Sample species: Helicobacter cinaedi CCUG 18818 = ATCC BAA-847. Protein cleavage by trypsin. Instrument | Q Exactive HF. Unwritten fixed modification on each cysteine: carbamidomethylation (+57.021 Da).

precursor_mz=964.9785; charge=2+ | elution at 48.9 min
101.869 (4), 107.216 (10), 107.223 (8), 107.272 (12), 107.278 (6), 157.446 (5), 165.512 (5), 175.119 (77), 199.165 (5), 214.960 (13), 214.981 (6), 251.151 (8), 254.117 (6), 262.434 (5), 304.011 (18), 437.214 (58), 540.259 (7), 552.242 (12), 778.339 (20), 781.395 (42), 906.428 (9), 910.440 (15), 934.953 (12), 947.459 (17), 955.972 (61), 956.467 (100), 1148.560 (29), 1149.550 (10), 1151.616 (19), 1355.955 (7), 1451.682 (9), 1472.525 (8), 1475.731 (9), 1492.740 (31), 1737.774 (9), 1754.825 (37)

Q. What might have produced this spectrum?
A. RIHATSDELKPEDFDR (99%)

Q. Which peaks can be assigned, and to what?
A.
175.119	y1
437.214	y3
552.242	y4
778.339	y6
906.428	y7
1148.560	y9
781.395	b7
910.440	b8
1151.616	b10
1492.740	b13
1754.825	b15
955.972	prec-H2O^2
956.467	prec-NH3^2
251.151	IH internal

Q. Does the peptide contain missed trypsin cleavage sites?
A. The enzyme failed to cut after R1, giving a count of 1.